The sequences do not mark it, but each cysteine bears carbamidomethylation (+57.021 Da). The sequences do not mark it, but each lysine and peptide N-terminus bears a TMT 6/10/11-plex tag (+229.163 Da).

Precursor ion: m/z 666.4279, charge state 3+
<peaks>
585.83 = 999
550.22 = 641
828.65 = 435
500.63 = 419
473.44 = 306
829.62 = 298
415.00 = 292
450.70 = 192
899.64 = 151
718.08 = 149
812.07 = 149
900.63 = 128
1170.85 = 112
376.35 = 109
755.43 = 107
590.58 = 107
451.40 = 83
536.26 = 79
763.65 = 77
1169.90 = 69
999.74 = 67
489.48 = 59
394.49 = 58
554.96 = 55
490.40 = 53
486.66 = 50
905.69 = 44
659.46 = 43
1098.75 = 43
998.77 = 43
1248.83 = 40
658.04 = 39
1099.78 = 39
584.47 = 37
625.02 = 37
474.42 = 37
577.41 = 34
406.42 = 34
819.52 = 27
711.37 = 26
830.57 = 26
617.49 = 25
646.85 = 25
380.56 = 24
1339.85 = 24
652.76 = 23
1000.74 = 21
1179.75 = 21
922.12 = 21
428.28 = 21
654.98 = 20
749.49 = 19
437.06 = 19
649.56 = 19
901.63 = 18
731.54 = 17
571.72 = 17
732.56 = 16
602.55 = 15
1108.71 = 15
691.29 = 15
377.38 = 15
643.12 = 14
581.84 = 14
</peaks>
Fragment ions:
mz,ion
376.35,y1 +K
489.48,y2 +L
617.49,y3 +Q
731.54,y4 +N
828.65,y5 +P
415.00,y5++
899.64,y6 +A
998.77,y7 +V
577.41,b3 +PLH
394.49,b5++ +PL
999.74,b7 +LV
500.63,b7++
1098.75,b8 +V
550.22,b8++
1169.90,b9 +A
585.83,b9++
755.43,b12++ +PNQ
625.02,b10-H2O++
450.70,y6++ or b6++
377.38,y1 13C
829.62,y5 13C
1000.74,b7 13C
Putative peptide: PLHPLLVVAPNQLK (prob. 0.99)
Formula: C89[13C]8H163N21[15N]2O21
Theoretical neutral mass: 1996.2603 Da
Intensity explained: 66%
Bonds covered: 9 of 13
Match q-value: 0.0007
Precursor neutral mass: 1996.262 Da
Stretches of unproven order: P1-H3, P4-L5, L6-V7

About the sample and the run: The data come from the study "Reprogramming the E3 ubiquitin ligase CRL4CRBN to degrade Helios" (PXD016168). The sample is from Homo sapiens. Recorded for this sample: run type: fraction series; strain: Jurkat; material: cells; health: T-cell acute lymphoblastic leukemia cell line; time: 4 hours; tmt channels: vehicle (DMSO) x3, ALV1 1 µM, ALV2 1 µM; fraction: 18. Digestion was done with trypsin. Measured on Orbitrap Fusion Lumos (CID). The fragment scans are low resolution (about ±0.5 m/z).